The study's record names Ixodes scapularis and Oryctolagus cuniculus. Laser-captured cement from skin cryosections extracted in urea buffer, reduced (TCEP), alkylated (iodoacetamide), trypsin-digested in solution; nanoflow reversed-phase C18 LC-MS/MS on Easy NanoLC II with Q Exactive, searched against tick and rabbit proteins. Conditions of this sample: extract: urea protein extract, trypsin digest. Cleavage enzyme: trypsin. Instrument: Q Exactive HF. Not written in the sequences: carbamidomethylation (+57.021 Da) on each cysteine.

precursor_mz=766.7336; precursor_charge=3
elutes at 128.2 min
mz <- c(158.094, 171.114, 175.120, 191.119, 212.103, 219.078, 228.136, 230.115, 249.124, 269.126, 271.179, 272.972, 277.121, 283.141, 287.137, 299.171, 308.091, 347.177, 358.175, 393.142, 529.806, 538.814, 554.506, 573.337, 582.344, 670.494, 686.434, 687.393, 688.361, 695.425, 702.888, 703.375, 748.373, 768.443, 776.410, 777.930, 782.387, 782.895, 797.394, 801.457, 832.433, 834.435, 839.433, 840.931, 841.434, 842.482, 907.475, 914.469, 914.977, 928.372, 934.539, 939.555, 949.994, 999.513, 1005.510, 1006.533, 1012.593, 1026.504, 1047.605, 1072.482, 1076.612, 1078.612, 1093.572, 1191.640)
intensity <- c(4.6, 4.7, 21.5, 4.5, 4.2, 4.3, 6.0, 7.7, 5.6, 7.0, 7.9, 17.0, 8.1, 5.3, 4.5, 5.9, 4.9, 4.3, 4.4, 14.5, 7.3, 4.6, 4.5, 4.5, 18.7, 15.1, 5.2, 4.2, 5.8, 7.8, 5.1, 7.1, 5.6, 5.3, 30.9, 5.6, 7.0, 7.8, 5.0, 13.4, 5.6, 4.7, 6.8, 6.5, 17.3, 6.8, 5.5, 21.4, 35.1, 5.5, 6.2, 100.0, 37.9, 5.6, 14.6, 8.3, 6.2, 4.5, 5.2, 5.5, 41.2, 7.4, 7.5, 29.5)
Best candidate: IGTQAFEFNVDHPFLFFIR (confidence 99%)
Chemical formula: C112H156N26O27
Monoisotopic mass: 2297.1633 Da
Matched intensity: 63%
Bond coverage: 13 of 18
Protein: Serpin-1, putative (8042874, B7QL31)
Taxon: Ixodes scapularis
Neutral mass: 2297.179 Da
Residues the ladder does not order: I1-G2, T3-Q4, N9-V10, F16-I18
Peak identities:
175.120,y1
582.344,y4
695.425,y5
842.482,y6
939.555,y7
1076.612,y8
538.814,y8++
1191.640,y9
702.888,y11++
776.410,y12++
840.931,y13++
914.469,y14++
949.994,y15++
171.114,b2
158.094,y1-NH3
271.179,y2-NH3
832.433,y13-NH3++
1005.510,y16-NH3++
212.103,internal TQ-H2O
230.115,internal TQ
249.124,internal FE-CO
269.126,internal GTQ-H2O
277.121,internal FE
287.137,internal GTQ
358.175,internal GTQA
914.977,y14++ isotope